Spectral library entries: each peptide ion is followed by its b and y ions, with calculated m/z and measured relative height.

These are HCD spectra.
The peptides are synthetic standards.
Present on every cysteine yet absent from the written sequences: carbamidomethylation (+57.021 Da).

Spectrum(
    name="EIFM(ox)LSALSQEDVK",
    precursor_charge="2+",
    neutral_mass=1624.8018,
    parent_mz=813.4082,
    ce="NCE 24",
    peak_list=[(147.11,12,"y1+"),(243.13,15,"b2+"),(246.18,10,"y2+"),(361.21,9,"y3+"),(390.20,11,"b3+"),(490.25,10,"y4+"),(537.24,22,"b4+"),(618.31,13,"y5+"),(618.81,11,"y11++"),(650.32,19,"b5+"),(692.34,67,"y12++"),(705.34,64,"y6+"),(737.35,7,"b6+"),(748.89,2,"y13++"),(808.39,9,"b7+"),(818.43,41,"y7+"),(889.46,42,"y8+"),(921.48,12,"b8+"),(976.49,100,"y9+"),(1008.51,2,"b9+"),(1089.58,49,"y10+"),(1136.57,1,"b10+"),(1236.61,19,"y11+"),(1265.61,1,"b11+"),(1380.64,2,"b12+"),(1383.68,12,"y12+"),(1479.70,3,"b13+")]
)

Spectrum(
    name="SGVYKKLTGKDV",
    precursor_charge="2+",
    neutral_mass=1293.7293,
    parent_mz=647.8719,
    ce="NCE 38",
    peak_list=[(118.09,9,"y1+"),(145.06,23,"b2+"),(233.11,24,"y2+"),(244.13,100,"b3+"),(361.21,18,"y3+"),(407.19,15,"b4+"),(418.23,22,"y4+"),(444.78,3,"y8++"),(467.77,14,"b9++"),(519.28,25,"y5+"),(526.31,26,"y9++"),(531.82,61,"b10++"),(535.29,5,"b5+"),(575.85,5,"y10++"),(589.33,30,"b11++"),(604.36,5,"y11++"),(632.36,20,"y6+"),(663.38,16,"b6+"),(760.46,47,"y7+"),(776.47,22,"b7+"),(877.51,15,"b8+"),(888.55,33,"y8+"),(934.54,24,"b9+"),(1051.61,30,"y9+"),(1062.63,3,"b10+")]
)

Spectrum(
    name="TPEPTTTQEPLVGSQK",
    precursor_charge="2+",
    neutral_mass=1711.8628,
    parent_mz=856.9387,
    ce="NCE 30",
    peak_list=[(147.11,23,"y1+"),(199.11,70,"b2+"),(275.17,10,"y2+"),(328.15,63,"b3+"),(362.20,15,"y3+"),(419.22,63,"y4+"),(425.20,10,"b4+"),(518.29,26,"y5+"),(693.37,100,"y13++"),(728.43,73,"y7+"),(806.41,27,"y15++"),(1086.58,37,"y10+"),(1187.63,28,"y11+"),(1288.67,19,"y12+"),(1385.73,88,"y13+")]
)

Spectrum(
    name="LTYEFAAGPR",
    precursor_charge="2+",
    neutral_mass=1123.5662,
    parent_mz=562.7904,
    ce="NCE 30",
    peak_list=[(175.12,16,"y1+"),(215.14,62,"b2+"),(272.17,10,"y2+"),(309.67,3,"y6++"),(329.19,22,"y3+"),(400.23,29,"y4+"),(455.72,13,"y8++"),(471.27,43,"y5+"),(506.25,7,"y9++"),(507.24,8,"b4+"),(618.34,86,"y6+"),(654.31,7,"b5+"),(747.38,56,"y7+"),(910.44,100,"y8+"),(1011.49,25,"y9+")]
)

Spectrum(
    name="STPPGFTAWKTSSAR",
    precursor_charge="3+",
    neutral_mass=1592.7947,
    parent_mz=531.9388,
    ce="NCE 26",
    peak_list=[(175.12,1,"y1+"),(189.09,13,"b2+"),(261.14,1,"y5++"),(286.14,1,"b3+"),(325.19,1,"y6++"),(333.19,1,"y3+"),(418.22,1,"y7++"),(420.22,4,"y4+"),(504.27,1,"y9++"),(521.27,11,"y5+"),(577.80,1,"y10++"),(606.31,4,"y11++"),(649.36,3,"y6+"),(654.84,48,"y12++"),(703.36,100,"y13++"),(835.44,2,"y7+"),(1007.53,1,"y9+")]
)

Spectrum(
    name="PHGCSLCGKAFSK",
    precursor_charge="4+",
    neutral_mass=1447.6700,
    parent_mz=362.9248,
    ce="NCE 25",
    peak_list=[(118.06,1,"b2++"),(146.57,1,"b3++"),(147.11,13,"y1+"),(226.59,1,"b4++"),(234.14,10,"y2+"),(235.12,32,"b2+"),(266.47,5,"y7+++"),(270.11,3,"b5++"),(292.14,5,"b3+"),(304.17,3,"y8+++"),(319.19,13,"y6++"),(381.21,5,"y3+"),(399.20,100,"y7++"),(452.17,10,"b4+"),(452.25,15,"y4+"),(455.74,17,"y8++"),(499.26,12,"y9++"),(534.74,2,"b10++"),(539.20,31,"b5+"),(579.28,1,"y10++"),(580.35,3,"y5+"),(637.37,15,"y6+"),(652.29,6,"b6+"),(797.40,12,"y7+")]
)

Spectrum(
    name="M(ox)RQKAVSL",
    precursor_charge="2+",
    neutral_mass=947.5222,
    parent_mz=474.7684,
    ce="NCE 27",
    peak_list=[(132.10,21,"y1+"),(219.13,100,"y2+"),(280.65,9,"b4++"),(316.17,30,"b5++"),(318.20,10,"y3+"),(365.71,91,"b6++"),(409.22,37,"b7++"),(432.20,7,"b3+"),(560.30,21,"b4+"),(631.33,37,"b5+"),(730.40,65,"b6+"),(817.43,7,"b7+")]
)

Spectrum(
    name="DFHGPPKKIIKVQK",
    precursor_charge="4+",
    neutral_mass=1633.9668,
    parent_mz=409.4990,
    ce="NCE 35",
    peak_list=[(147.11,74,"y1+"),(187.62,9,"y3++"),(200.58,3,"b3++"),(229.10,3,"b4++"),(251.67,8,"y4++"),(263.10,7,"b2+"),(275.17,51,"y2+"),(277.62,10,"b5++"),(286.20,4,"y7+++"),(308.21,9,"y5++"),(361.25,7,"y9+++"),(364.76,25,"y6++"),(374.24,100,"y3+"),(393.60,12,"y10+++"),(400.16,69,"b3+"),(412.61,34,"y11+++"),(421.25,8,"b11+++"),(428.80,45,"y7++"),(454.24,12,"b8++"),(457.18,67,"b4+"),(458.30,67,"y12+++"),(492.85,21,"y8++"),(502.33,77,"y4+"),(507.32,8,"y13+++"),(510.78,15,"b9++"),(541.38,53,"y9++"),(554.24,20,"b5+"),(567.33,7,"b10++"),(589.90,13,"y10++"),(615.42,71,"y5+"),(618.41,18,"y11++"),(631.37,3,"b11++"),(651.29,5,"b6+"),(728.50,49,"y6+"),(779.38,6,"b7+"),(856.60,25,"y7+"),(907.48,4,"b8+"),(984.69,3,"y8+"),(1081.75,3,"y9+")]
)

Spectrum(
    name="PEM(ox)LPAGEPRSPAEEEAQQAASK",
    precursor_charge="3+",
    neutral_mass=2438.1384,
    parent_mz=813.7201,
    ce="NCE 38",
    peak_list=[(147.11,13,"y1+"),(227.10,53,"b2+"),(234.14,32,"y2+"),(305.18,21,"y3+"),(374.14,100,"b3+"),(376.22,17,"y4+"),(487.22,10,"b4+"),(504.28,8,"y5+"),(632.34,3,"y6+"),(703.37,5,"y7+"),(799.89,10,"y15++"),(804.37,4,"b15++"),(832.42,2,"y8+"),(892.92,3,"y17++"),(928.44,3,"y18++"),(968.44,10,"b18++"),(976.97,19,"y19++"),(1033.51,3,"y20++"),(1258.59,4,"y12+")]
)

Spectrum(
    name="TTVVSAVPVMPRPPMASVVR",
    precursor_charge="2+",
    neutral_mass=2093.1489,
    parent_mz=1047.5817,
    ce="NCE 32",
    peak_list=[(175.12,100,"y1+"),(203.10,12,"b2+"),(274.19,6,"y2+"),(302.17,31,"b3+"),(373.26,8,"y3+"),(401.24,19,"b4+"),(488.27,10,"b5+"),(531.32,9,"y5+"),(555.32,15,"y10++"),(559.31,39,"b6+"),(620.84,13,"y11++"),(658.38,16,"b7+"),(718.90,49,"y13++"),(768.43,12,"y14++"),(803.95,10,"y15++"),(847.47,7,"y16++"),(856.47,51,"y8+"),(897.00,9,"y17++"),(946.53,8,"y18++"),(997.06,4,"y19++"),(1109.62,9,"y10+"),(1238.69,22,"b12+"),(1240.67,6,"y11+"),(1339.73,3,"y12+"),(1436.79,34,"y13+"),(1693.92,3,"y16+"),(1792.99,4,"y17+"),(1820.98,3,"b18+"),(1892.06,14,"y18+"),(1920.04,20,"b19+")]
)

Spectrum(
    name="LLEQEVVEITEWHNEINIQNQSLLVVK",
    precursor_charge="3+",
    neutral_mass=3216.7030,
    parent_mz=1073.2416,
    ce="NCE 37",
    peak_list=[(147.11,39,"y1+"),(227.18,100,"b2+"),(246.18,49,"y2+"),(345.25,31,"y3+"),(356.22,20,"b3+"),(458.33,42,"y4+"),(484.28,10,"b4+"),(571.42,12,"y5+"),(613.32,25,"b5+"),(658.45,19,"y6+"),(712.39,11,"b6+"),(786.51,7,"y7+"),(874.99,6,"y15++"),(900.55,20,"y8+"),(940.50,4,"b8+"),(1028.61,17,"y9+"),(1141.69,6,"y10+"),(1255.74,11,"y11+"),(1368.82,8,"y12+"),(1497.86,6,"y13+"),(1606.81,6,"b13+"),(1611.91,12,"y14+"),(1748.97,8,"y15+")]
)